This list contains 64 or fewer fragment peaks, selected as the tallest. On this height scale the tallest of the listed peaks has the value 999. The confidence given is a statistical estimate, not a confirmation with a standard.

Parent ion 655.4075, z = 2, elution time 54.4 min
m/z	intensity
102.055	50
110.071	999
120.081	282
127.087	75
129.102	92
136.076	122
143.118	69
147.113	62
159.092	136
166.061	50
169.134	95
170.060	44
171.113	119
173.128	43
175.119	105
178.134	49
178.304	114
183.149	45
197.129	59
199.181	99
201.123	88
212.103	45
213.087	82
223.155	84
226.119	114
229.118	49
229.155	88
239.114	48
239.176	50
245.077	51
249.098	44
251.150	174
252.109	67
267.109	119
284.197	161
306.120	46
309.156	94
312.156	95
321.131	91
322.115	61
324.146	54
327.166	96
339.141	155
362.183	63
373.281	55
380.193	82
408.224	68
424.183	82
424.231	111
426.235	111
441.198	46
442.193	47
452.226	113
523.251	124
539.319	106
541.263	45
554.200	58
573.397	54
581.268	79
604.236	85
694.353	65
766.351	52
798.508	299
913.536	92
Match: LGLIDPQTVLIK - highly likely
Modifications: none; Calculated mass: 1308.8017 Da; Bonds covered: 7 of 11; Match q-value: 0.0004; Protein match: Microtubule-actin cross-linking factor 1 (O3P69_011965, A0AAW0SK90); Location: 4192-4203; Measured neutral mass: 1308.800 Da
Fragment assignments:
147.113	y1
373.281	y3
573.397	y5
798.508	y7
913.536	y8
171.113	b2
284.197	b3
129.102	y1-H2O
143.118	a2

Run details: Sample origin: Scylla paramamosain. Digest: trypsin. Note that the data were acquired on Orbitrap Fusion Lumos with HCD fragmentation.